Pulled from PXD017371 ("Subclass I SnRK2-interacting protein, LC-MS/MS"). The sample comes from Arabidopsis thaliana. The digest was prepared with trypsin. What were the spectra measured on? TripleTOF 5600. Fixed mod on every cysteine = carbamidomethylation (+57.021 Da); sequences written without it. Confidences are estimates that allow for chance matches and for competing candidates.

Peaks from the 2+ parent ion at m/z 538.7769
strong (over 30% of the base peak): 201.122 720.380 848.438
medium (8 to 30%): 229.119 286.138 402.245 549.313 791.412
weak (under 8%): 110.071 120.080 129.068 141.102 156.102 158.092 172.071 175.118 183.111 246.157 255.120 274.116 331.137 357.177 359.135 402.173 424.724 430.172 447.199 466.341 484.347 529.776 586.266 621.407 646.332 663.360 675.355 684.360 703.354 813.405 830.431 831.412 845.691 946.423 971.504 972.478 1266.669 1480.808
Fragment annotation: {"F immonium": 120.080, "internal GA": 129.068, "y1-17": 158.092, "internal GN": 172.071, "y1": 175.118, "a2": 201.122, "b2": 229.119, "y2": 246.157, "b3": 286.138, "b4": 357.177, "y4": 402.245, "y9(2+)": 424.724, "precursor-18(2+)": 529.776, "y5": 549.313, "y6-17": 646.332, "y6": 663.360, "y7-17": 703.354, "y7": 720.380, "y8": 791.412, "b9": 831.412, "y9": 848.438}
Putative peptide: DLGAGNFGVAR
Estimated confidence: 0.80
Competing matches: DIGAGNFGVAR (0.15)